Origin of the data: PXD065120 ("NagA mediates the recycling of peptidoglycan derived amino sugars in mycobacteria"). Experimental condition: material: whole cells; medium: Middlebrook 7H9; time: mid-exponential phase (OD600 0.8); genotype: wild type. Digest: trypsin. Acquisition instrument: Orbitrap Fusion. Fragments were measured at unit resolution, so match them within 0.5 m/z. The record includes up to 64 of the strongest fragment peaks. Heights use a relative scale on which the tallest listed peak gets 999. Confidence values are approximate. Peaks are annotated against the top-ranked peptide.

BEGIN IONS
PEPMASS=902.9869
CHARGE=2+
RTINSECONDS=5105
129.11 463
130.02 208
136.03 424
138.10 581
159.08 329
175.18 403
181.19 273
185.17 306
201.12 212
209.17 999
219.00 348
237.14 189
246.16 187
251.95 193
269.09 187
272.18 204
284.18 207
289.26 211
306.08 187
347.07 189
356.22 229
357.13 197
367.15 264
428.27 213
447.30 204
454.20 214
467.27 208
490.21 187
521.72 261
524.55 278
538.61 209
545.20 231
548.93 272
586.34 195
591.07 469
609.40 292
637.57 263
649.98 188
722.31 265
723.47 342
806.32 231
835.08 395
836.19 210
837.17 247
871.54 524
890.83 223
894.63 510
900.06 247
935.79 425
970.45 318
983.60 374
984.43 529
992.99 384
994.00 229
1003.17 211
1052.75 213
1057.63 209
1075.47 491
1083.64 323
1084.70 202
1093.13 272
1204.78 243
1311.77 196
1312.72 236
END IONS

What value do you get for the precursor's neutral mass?
A neutral mass of 1803.959 Da follows from (m/z − 1.00728) × 2.

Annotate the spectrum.
y1 +R: 175.18
y3 +GG: 289.26
y9: 871.54
y10 +V: 970.45
y11 +L: 1083.64
y13 +DI: 1311.77
b2 +HA: 209.17
b6: 609.40
b7 +I: 722.31
y3-NH3: 272.18
b3-H2O: 306.08
a2: 181.19
y11 13C: 1084.70

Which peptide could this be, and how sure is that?
HADGLDILVNNAGILGGR
Match probability: 0.99

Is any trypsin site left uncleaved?
No site was missed.

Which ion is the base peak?
That's b2 at m/z 209.17, in other words the first 2 residues (HA), charge 1+.

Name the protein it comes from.
3-ketoacyl-ACP/CoA redutase (MSMEG_2029, A0QU03), residues 84 to 101.